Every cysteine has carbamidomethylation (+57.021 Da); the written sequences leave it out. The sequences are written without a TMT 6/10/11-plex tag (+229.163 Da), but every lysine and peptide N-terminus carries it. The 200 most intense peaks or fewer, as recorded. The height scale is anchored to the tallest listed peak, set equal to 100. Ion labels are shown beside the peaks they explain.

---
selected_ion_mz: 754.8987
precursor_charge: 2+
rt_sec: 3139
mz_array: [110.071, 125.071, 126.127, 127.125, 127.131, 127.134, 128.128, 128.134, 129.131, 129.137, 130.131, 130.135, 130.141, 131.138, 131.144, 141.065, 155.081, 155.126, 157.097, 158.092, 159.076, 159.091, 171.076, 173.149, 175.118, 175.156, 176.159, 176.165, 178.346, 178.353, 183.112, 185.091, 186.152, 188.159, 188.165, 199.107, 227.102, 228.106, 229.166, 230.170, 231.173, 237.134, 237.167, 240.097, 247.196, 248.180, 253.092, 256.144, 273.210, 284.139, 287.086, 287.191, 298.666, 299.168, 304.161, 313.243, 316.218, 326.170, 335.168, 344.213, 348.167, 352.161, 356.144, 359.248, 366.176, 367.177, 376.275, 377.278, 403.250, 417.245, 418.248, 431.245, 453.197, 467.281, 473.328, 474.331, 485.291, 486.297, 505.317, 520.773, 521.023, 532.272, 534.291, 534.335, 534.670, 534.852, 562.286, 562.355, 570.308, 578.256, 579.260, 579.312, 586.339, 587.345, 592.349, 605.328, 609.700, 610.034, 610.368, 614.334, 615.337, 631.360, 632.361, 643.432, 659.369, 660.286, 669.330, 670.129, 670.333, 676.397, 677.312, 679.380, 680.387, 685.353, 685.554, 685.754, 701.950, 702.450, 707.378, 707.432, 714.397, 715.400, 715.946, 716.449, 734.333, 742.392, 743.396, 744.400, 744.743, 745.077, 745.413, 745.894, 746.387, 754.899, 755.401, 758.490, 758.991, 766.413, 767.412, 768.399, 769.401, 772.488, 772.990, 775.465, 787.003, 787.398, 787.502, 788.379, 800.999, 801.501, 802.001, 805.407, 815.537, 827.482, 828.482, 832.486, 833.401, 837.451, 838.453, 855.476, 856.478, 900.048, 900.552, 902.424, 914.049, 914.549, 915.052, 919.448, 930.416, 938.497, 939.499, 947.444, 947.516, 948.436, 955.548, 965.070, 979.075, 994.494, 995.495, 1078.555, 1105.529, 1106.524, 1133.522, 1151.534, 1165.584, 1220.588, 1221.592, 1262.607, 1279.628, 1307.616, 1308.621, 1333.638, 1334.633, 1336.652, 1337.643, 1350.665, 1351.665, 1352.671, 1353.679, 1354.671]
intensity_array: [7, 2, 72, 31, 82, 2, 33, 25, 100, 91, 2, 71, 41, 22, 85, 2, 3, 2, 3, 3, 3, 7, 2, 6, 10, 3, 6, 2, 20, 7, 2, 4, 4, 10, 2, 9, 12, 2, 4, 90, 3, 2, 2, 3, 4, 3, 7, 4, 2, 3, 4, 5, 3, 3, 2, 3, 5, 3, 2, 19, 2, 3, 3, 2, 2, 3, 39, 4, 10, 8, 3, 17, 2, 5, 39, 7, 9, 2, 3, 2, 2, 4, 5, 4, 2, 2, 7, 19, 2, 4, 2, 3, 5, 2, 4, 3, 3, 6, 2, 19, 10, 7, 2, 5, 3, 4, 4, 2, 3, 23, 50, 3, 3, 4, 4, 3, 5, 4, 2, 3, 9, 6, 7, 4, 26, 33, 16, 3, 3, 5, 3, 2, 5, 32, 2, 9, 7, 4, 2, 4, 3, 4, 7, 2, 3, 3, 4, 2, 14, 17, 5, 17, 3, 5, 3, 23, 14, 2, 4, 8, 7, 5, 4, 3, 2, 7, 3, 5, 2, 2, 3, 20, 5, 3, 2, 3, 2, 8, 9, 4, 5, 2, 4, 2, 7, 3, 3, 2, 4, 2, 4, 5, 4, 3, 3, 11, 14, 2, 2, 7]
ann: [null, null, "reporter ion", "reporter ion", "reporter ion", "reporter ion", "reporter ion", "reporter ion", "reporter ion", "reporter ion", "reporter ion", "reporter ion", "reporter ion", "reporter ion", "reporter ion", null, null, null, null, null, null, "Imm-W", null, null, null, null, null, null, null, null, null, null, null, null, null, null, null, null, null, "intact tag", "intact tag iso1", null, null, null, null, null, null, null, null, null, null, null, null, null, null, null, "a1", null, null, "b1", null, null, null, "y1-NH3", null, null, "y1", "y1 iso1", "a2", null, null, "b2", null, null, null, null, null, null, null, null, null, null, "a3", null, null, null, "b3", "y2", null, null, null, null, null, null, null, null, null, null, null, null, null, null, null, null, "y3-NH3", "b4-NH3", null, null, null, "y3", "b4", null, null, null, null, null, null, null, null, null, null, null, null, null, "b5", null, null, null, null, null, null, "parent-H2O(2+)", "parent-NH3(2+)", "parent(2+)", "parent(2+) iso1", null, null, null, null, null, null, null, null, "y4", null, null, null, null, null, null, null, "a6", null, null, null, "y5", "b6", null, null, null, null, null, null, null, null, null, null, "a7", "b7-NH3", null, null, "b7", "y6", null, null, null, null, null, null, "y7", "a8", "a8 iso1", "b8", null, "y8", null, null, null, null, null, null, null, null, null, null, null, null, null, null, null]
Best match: NSMDGVNWK
Estimated probability: 0.99
Modifications: only the fixed ones
Chemical formula: C60[13C]8H107N15[15N]2O19S
Theoretical neutral mass: 1507.7859 Da
Intensity explained: 60%
Residues the ladder does not order: none
Likely interfering peptide: GPTEQLVSPEPEVHDIER (3+), giving y1 at 175.118 | y2 at 304.161 | y3 at 417.245 | b3 at 485.291 | y4 at 532.272 | b4 at 614.334 | y5 at 669.330 | b5 at 742.392 | y6 at 768.399 | b6 at 855.476 | y8 at 994.494 | y10 at 1220.588 | y11 at 1307.616

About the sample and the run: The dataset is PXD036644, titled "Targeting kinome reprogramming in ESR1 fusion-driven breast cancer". Species in the dataset: Homo sapiens and Mus musculus. Experimental condition: material: patient-derived xenograft tumor; clinical group: ER-positive breast cancer; fraction: 05. For digestion, trypsin was used. Peptides were fragmented with HCD and the spectra were recorded on LTQ Orbitrap.